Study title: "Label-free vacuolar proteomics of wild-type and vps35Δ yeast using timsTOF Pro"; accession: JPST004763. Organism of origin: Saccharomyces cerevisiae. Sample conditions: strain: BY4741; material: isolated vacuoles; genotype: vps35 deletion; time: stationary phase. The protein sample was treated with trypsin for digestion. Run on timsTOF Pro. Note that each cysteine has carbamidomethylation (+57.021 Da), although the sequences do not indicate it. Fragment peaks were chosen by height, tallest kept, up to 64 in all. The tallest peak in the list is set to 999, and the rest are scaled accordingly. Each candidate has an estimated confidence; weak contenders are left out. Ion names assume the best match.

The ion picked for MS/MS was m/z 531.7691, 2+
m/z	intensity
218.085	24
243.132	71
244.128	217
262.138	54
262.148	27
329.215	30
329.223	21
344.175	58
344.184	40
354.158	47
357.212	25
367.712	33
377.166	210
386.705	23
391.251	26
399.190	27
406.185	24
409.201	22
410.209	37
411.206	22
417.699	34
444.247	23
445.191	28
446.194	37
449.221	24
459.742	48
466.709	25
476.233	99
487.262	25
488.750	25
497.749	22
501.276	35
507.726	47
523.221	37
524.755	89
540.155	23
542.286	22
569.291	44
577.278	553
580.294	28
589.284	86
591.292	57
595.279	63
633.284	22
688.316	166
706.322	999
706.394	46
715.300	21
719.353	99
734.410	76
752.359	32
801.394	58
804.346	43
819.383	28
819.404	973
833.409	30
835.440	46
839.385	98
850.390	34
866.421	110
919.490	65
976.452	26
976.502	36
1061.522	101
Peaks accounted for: y2 +DK = 262.138 | y3 +D = 377.166 | y4 +V = 476.233 | y5 +T = 577.278 | y6 +E = 706.322 | y7 +I = 819.404 | y7²⁺ = 410.209 | y8²⁺ +V = 459.742 | b3 +SGV = 244.128 | b4 +I = 357.212 | b8 = 801.394 | y6-H2O = 688.316 | b6-H2O = 569.291 | a4 = 329.215 | int IE = 243.132 | int ETVD = 445.191
Putative IDs:
* SGVIETVDDK: high, 99%
Chemical formula: C44H75N11O19
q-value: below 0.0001
Source protein: Imitation switch two complex protein 1 (ITC1, P53125)
Residues: 1238-1247
Taxon: Saccharomyces cerevisiae
Observed mass: 1061.524 Da